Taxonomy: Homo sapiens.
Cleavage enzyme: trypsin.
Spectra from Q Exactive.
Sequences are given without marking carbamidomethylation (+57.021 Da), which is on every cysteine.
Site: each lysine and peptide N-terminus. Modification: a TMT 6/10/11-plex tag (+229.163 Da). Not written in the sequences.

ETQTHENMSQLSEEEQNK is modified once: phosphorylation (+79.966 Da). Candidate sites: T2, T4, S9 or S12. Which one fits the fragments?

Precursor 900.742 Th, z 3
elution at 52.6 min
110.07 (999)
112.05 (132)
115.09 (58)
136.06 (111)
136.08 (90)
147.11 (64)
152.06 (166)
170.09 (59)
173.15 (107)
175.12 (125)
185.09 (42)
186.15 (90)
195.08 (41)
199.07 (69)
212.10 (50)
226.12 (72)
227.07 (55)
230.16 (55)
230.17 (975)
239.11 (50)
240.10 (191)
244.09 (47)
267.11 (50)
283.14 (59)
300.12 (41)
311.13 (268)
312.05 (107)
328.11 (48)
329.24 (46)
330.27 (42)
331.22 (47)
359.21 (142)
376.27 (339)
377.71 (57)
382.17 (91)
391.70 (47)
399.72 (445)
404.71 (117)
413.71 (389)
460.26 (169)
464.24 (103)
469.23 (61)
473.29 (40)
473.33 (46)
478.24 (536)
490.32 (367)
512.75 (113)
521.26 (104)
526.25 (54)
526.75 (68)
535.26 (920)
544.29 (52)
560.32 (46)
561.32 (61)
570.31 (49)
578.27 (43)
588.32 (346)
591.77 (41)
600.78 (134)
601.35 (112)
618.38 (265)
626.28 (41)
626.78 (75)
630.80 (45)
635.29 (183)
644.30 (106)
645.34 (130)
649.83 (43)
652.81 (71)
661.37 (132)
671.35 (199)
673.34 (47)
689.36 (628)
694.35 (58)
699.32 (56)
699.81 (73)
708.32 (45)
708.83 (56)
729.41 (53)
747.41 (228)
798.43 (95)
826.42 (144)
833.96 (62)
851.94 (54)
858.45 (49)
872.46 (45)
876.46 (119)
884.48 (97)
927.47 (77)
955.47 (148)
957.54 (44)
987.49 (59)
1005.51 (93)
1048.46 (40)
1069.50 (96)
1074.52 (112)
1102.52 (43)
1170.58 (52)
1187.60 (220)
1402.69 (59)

S12 is the site: ETQTHENMSQLS[Phospho]EEEQNK. It is S12, and not S9, that fits b9(2+) at 644.30 and b10(2+) at 708.32. Agreement with b6(2+) at 478.24, b7(2+) at 535.26 and b4 at 689.36 is found for S12 but not for T4. When tested against b6(2+) at 478.24, b7(2+) at 535.26 and b4 at 689.36, the placement at S12 holds and the placement at T2 does not.

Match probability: 0.90
Lower-ranked matches: ETQTHENMS[Phospho]QLSEEEQNK [0.10]
Assigned peaks, assuming the first:
* 110.07 = imm(H)
* 230.17 = cleaved tag
* 535.26 = b7(2+)
* 689.36 = b4
* 478.24 = b6(2+)
* 413.71 = b5(2+)
* 490.32 = y2
* 588.32 = b3
* 376.27 = y1
* 618.38 = y3
* 747.41 = y4
* 1187.60 = y8-H3PO4
* 671.35 = b4-H2O
* 635.29 = b9-H2O(2+)
* 460.26 = b2
* 955.47 = b6
* 826.42 = b5
* 359.21 = b1
* 600.78 = b8(2+)
* 661.37 = a4
* 876.46 = y5
* 404.71 = b5-H2O(2+)
* 601.35 = y3-NH3
* 1074.52 = y7-H3PO4
* 644.30 = b9(2+)
* 1069.50 = b7
* 798.43 = a5
* 1005.51 = y6
* 927.47 = a6
* 699.81 = b10-NH3(2+)
* 526.75 = b7-NH3(2+)
* 469.23 = b6-H2O(2+)
* 1402.69 = y10-H3PO4
* 987.49 = y6-H2O
* 708.83 = b10(2+) isotope
* 699.32 = b10-H2O(2+)
* 526.25 = b7-H2O(2+)
* 729.41 = y4-H2O
* 239.11 = int(TH)
* 267.11 = int(HE)
* 858.45 = y5-H2O
* 570.31 = b3-H2O
* 331.22 = a1
* 244.09 = int(EN)
* 560.32 = a3
* 708.32 = b10(2+)
* 591.77 = b8-H2O(2+)
* 473.29 = y2-NH3